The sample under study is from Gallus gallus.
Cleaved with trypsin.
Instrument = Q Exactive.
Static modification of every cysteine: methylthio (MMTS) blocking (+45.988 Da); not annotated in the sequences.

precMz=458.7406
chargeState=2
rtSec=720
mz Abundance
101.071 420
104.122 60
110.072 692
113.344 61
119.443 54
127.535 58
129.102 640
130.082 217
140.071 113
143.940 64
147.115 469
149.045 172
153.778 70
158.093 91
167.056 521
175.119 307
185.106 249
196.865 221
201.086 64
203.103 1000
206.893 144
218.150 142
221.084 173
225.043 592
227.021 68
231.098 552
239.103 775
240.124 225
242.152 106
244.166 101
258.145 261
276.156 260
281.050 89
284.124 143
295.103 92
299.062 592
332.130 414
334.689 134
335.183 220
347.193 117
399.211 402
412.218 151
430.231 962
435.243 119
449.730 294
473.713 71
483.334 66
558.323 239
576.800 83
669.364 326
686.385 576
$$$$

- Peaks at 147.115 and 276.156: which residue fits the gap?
  The distance between the peaks is 129.041, which fits the residue mass of glutamate (E), 129.043.

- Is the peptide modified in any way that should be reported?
  No, nothing to report.

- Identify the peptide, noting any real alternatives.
  TEQKPGEK
ID confidence: 99%

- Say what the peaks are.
  imm. Q (101.07), y1-H2O (129.10), y1 (147.12), a2 (203.10), b2 (231.10), y2-H2O (258.15), y2 (276.16), internal-PGE (284.12), y6-H2O²⁺ (334.69), y6-NH3²⁺ (335.18), y7-H2O²⁺ (399.21), y4-H2O (412.22), y4 (430.23), y5 (558.32), y6-NH3 (669.36), y6 (686.39)

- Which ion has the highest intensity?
  At m/z 203.103 the ion is a2, which denotes the first 2 residues (TE), charge 1+, minus CO.

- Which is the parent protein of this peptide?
  Heterogeneous nuclear ribonucleoprotein U (HNRNPU, A0A8V0XYP5), residues 251 to 258.

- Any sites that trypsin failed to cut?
  No site was missed.

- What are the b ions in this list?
  b2.